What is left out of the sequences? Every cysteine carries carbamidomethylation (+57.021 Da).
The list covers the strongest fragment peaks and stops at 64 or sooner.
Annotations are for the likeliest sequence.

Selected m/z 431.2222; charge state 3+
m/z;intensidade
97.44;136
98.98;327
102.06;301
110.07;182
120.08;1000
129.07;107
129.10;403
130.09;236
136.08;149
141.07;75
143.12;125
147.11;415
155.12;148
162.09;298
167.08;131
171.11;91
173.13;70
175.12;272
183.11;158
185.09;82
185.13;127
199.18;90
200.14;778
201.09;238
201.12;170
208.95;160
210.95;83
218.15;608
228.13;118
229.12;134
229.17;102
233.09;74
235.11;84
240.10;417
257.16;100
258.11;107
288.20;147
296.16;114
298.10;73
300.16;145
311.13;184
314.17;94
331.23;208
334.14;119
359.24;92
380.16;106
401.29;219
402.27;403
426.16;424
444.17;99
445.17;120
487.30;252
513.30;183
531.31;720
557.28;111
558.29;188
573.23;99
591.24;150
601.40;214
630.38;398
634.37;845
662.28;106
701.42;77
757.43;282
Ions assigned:
mz,ion
102.06,a1
120.08,immonium F
129.10,y1-H2O
130.09,y1-NH3
143.12,internal AV-CO
147.11,y1
171.11,internal AV
185.13,internal AL
200.14,y2-H2O
201.09,internal EA
201.12,y2-NH3
218.15,y2
229.12,internal VE
240.10,b2-H2O
258.11,b2
296.16,internal EAL-H2O
300.16,internal AVE
311.13,b3-H2O
314.17,internal EAL
331.23,y3
334.14,internal ADF
402.27,y4
426.16,b4-H2O
444.17,b4
513.30,y5-H2O
531.31,y5
573.23,b5-H2O
591.24,b5
630.38,y6
662.28,b6
701.42,y7
Best candidate: EQADFAVEALAK (high)
Modifications: none
Chemical formula: C57H90N14O20
Error: -0.6 ppm
Bond coverage: 9 of 11
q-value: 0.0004
Protein: Myosin-10 (Myh10, Q61879)
Position in protein: 415-426

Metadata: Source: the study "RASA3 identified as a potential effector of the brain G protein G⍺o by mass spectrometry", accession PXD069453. The sample originates from Mus musculus. Experimental condition: material: whole brain lysate immunoprecipitate; treatment: anti-Gαo IP, GDP; dose: 100 µM nucleotide; extract: gel plug in-gel tryptic digest. Protease for the digest: trypsin. Fragmentation: HCD; instrument: Q Exactive Plus.